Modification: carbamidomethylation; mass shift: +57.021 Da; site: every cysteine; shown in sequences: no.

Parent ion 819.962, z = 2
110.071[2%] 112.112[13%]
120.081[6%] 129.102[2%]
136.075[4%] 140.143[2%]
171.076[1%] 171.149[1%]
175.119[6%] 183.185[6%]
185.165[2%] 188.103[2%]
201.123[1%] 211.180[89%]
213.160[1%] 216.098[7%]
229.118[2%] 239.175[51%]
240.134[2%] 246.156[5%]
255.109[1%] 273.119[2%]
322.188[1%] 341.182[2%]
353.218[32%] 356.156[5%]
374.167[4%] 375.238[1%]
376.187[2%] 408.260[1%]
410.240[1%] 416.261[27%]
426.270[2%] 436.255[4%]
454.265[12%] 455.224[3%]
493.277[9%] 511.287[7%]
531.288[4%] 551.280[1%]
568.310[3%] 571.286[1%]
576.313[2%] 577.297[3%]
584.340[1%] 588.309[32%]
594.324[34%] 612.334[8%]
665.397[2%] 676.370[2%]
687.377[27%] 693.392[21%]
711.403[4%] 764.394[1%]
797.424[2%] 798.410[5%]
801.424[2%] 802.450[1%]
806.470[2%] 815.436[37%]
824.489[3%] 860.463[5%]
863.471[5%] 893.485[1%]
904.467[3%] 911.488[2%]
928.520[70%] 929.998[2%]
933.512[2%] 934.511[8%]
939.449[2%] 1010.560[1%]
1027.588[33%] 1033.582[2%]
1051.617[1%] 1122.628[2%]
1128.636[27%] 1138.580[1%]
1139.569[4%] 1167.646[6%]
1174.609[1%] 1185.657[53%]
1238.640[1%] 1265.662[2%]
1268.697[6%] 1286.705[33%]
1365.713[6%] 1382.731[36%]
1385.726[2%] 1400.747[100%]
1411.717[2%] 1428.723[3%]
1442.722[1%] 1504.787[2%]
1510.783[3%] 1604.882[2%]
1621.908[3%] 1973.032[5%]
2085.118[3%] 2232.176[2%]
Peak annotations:
a(1): 112.112
y(1): 175.119
internal VL-CO: 185.165
internal NT-CO: 188.103
internal TV: 201.123
a(2): 211.180
internal VL: 213.160
internal NT: 216.098
b(2): 239.175
y(2): 246.156
internal NTG-H2O: 255.109
internal NTG: 273.119
b(3): 353.218
internal NTGT: 374.167
y(4): 416.261
a(4): 426.270
b(4)-H2O: 436.255
b(4): 454.265
b(5)-H2O: 493.277
b(5): 511.287
y(5): 531.288
y(6)-NH3: 571.286
a(6): 584.340
y(6): 588.309
b(6)-H2O: 594.324
b(6): 612.334
y(7): 687.377
b(7)-H2O: 693.392
b(7): 711.403
y(8)-H2O: 797.424
y(8)-NH3: 798.410
b(8)-H2O: 806.470
y(8): 815.436
b(8): 824.489
y(9)-NH3: 911.488
y(9): 928.520
y(10)-NH3: 1010.560
y(10): 1027.588
b(10): 1051.617
y(11): 1128.636
y(12)-H2O: 1167.646
y(12): 1185.657
y(13)-H2O: 1268.697
y(13): 1286.705
y(14)-H2O: 1382.731
y(14): 1400.747
Sequence: [+26.0157]-IVNTGTVLQVGDGIAR
Chance of being right: 0.85
Mods: an acetaldehyde adduct on the N-terminus
Calculated mass: 1637.9101 Da
Share of listed intensity explained: 86%

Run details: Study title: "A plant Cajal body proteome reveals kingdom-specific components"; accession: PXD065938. The sample is from Nicotiana benthamiana. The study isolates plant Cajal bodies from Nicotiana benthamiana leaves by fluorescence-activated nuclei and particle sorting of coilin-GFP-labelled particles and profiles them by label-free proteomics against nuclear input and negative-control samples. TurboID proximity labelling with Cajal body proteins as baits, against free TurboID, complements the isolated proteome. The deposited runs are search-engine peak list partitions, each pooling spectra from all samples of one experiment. Sample details: material: leaf nuclear fractions and isolated Cajal bodies; extract: fluorescence-activated sorted nuclei and particles, crosslink reversed; method: label-free, Orbitrap Exploris 480, top20 HCD; pooled peak list. Protease: trypsin. These are deconvoluted peaks, so an ion of higher charge, the precursor included, can appear at its 1+ m/z.